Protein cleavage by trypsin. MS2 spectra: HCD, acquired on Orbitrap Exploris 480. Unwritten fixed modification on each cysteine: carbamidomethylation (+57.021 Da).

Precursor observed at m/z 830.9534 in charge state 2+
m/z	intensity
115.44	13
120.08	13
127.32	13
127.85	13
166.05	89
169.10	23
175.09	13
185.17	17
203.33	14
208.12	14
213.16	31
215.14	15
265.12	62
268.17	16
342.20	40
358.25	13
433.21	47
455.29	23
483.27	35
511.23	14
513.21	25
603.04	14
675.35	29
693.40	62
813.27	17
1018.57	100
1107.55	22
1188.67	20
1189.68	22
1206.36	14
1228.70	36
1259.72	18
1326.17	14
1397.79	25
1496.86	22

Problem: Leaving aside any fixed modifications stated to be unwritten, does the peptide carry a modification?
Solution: Yes, the peptide bears oxidation on M15.

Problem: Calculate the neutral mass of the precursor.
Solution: Multiplying (m/z − 1.00728) by 2 gives a neutral mass of 1659.892 Da.

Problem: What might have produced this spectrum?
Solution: {"LVELVPHPETLPAVM(+15.99)": "99%"}

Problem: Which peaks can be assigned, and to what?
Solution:
166.05  y1
185.17  a2
213.16  b2
265.12  y2
268.17  int. PAV
342.20  b3
433.21  y4
455.29  b4
675.35  int. PHPETL
1107.55  y10
1228.70  b11

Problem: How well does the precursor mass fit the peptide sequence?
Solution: The calculated m/z is 830.9526, so the error is +1.0 ppm.

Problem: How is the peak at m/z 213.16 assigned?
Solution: The peak at m/z 213.16 belongs to b2, i.e. the first 2 residues (LV), charge 1+.